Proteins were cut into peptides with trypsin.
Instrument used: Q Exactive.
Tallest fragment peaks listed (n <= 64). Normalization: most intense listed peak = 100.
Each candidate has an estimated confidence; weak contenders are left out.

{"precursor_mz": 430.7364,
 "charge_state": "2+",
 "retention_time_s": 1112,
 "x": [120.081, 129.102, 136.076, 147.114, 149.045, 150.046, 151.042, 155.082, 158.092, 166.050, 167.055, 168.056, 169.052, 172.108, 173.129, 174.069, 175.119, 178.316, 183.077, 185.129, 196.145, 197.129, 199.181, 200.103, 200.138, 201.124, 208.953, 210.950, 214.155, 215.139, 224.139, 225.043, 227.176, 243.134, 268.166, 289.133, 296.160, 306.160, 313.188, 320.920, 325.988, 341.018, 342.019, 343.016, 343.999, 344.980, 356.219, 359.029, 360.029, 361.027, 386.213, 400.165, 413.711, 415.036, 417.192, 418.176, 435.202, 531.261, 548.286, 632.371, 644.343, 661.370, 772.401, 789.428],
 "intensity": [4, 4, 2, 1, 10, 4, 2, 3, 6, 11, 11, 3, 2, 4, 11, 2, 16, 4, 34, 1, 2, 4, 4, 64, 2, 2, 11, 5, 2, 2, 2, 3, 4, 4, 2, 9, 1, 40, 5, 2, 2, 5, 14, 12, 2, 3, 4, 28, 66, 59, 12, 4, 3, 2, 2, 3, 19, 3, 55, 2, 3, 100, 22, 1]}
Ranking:
  AQILEMR 99%
Chemical formula: C36H65N11O11S
Precursor error: -0.4 ppm
Bond coverage: 6 of 6
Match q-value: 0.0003
Explained peaks:
158.09	y1-NH3
172.11	a2
175.12	y1
183.08	b2-NH3
199.18	int. IL-CO
200.10	b2
215.14	int. LE-CO
227.18	int. IL
243.13	int. LE
289.13	y2-NH3
296.16	b3-NH3
306.16	y2
313.19	b3
356.22	int. ILE
386.21	y6-H2O^2
417.19	y3-H2O
418.18	y3-NH3
435.20	y3
531.26	y4-NH3
548.29	y4
644.34	y5-NH3
661.37	y5
772.40	y6-NH3
789.43	y6